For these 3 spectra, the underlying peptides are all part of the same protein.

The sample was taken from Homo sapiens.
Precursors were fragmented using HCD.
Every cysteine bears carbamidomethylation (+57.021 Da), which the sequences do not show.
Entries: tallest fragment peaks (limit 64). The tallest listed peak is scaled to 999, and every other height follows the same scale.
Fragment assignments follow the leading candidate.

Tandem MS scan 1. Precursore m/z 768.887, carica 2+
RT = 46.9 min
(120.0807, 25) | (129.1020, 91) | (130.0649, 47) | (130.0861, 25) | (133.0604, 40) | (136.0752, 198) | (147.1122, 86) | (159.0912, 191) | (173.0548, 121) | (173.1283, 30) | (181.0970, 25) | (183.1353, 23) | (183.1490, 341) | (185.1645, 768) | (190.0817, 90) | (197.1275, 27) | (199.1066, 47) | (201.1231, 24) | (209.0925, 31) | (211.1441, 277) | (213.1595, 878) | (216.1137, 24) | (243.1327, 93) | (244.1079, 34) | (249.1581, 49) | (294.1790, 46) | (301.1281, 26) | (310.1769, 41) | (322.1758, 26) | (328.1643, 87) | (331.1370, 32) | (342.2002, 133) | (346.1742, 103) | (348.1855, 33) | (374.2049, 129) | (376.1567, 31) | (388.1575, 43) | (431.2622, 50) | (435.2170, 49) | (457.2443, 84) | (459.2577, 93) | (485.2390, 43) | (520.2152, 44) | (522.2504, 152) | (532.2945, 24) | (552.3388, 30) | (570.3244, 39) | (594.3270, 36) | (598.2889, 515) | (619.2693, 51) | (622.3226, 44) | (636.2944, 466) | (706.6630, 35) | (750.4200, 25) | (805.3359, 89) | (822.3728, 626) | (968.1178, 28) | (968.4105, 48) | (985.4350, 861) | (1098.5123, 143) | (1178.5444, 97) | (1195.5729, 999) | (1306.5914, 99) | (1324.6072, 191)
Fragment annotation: 1195.5729 y10 | 213.1595 b2 | 985.4350 y8 | 185.1645 a2 | 822.3728 y7 | 598.2889 y10(2+) | 636.2944 y6 | 183.1490 internal PI-CO | 211.1441 internal PI | 136.0752 immonium Y | 159.0912 immonium W | 1324.6072 y11 | 522.2504 y5 | 1098.5123 y9 | 342.2002 b3 | 374.2049 internal PIY | 1306.5914 y11-H2O | 1178.5444 y10-NH3 | 243.1327 internal LE | 129.1020 y1-H2O | 805.3359 y7-NH3 | 147.1122 y1 | 619.2693 y6-NH3 | 435.2170 y4 | 968.4105 y8-NH3 | 388.1575 internal WNS | 348.1855 y3 | 552.3388 b5 | 301.1281 internal WN | 130.0861 y1-NH3
What it could be:
  VLEPIYWNSSNSK 99%

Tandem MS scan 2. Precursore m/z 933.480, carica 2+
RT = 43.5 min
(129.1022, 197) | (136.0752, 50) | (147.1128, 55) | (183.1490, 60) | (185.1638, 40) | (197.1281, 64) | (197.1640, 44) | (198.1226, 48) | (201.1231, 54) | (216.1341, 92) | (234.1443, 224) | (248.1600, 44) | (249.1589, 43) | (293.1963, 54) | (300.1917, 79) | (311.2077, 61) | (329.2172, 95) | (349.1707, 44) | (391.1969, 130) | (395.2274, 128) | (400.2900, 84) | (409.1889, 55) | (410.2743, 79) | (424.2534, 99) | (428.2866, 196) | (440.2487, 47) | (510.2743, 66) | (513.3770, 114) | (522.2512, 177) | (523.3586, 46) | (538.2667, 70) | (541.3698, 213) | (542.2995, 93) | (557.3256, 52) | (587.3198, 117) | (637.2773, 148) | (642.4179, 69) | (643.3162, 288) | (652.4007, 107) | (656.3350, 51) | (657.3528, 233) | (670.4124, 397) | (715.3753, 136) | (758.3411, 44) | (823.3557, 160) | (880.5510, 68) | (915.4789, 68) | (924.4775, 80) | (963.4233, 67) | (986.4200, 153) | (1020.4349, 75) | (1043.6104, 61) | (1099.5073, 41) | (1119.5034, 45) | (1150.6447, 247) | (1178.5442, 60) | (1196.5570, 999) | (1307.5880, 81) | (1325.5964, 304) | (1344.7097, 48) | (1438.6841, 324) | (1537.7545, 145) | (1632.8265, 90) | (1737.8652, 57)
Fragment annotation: 1196.5570 y10 | 670.4124 b6 | 1438.6841 y12 | 1325.5964 y11 | 234.1443 y2 | 541.3698 b5 | 129.1022 y1-H2O | 428.2866 b4 | 522.2512 y5 | 823.3557 y7 | 986.4200 y8 | 637.2773 y6 | 1537.7545 y13 | 513.3770 a5 | 652.4007 b6-H2O | 329.2172 b3 | 216.1341 b2 | 1632.8265 b14 | 400.2900 a4 | 1307.5880 y11-H2O | 924.4775 precursor-H2O(2+) | 300.1917 internal SIV | 410.2743 b4-H2O | 642.4179 a6 | 880.5510 b8 | 311.2077 b3-H2O | 1043.6104 b9 | 1178.5442 y10-H2O | 1737.8652 y15 | 147.1128 y1 | 201.1231 internal SI | 136.0752 immonium Y | 198.1226 b2-H2O | 1344.7097 b11 | 523.3586 b5-H2O | 1099.5073 y9
What it could be:
  KSIVLEPIYWN(deam)SSNSK 85%

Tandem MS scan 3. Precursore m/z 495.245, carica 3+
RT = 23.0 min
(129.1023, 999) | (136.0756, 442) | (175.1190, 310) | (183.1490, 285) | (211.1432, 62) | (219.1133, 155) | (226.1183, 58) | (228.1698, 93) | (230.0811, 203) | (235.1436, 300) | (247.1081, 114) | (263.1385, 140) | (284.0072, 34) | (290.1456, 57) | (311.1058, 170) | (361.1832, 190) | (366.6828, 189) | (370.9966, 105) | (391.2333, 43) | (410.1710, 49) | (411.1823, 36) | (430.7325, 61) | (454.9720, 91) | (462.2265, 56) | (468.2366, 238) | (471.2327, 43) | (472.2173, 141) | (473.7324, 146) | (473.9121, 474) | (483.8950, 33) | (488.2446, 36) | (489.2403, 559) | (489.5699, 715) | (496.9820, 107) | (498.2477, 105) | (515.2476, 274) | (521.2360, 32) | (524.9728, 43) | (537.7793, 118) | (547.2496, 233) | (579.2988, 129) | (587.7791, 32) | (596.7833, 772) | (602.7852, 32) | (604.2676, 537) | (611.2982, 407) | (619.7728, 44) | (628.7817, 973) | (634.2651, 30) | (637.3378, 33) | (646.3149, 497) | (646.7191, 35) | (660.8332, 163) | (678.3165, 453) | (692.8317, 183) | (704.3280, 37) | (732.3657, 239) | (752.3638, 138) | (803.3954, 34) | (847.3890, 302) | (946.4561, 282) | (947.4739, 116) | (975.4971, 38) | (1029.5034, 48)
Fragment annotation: 628.7817 y10(2+) | 596.7833 y10-CH4SO(2+) | 489.5699 precursor-NH3(3+) | 489.2403 y4 | 604.2676 y5 | 646.3149 y11-CH4SO(2+) | 473.9121 precursor-CH4SO(3+) | 678.3165 y11(2+) | 136.0756 immonium Y | 175.1190 y1 | 847.3890 y7 | 235.1436 internal VY-CO | 946.4561 y8 | 515.2476 y9-CH4SO(2+) | 732.3657 y6 | 547.2496 y9(2+) | 361.1832 y3 | 366.6828 y6(2+) | 311.1058 internal YM(ox) | 473.7324 y8(2+) | 472.2173 y4-NH3 | 263.1385 internal VY | 752.3638 b6 | 498.2477 b8(2+) | 228.1698 b2 | 211.1432 b2-NH3 | 290.1456 y2 | 410.1710 internal VYM(ox) | 619.7728 y10-H2O(2+) | 391.2333 b3 | 471.2327 y4-H2O | 637.3378 b5
What it could be:
  KVYM(ox)VDKDQADR 99%

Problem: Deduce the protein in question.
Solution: Ephrin-B2 (EFNB2, P52799).

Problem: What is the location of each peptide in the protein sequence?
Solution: KSIVLEPIYWNSSNSK (26-41), VLEPIYWNSSNSK (29-41), KVYMVDKDQADR (77-88).

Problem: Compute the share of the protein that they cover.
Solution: That is 28 of 333 residues, so 8%.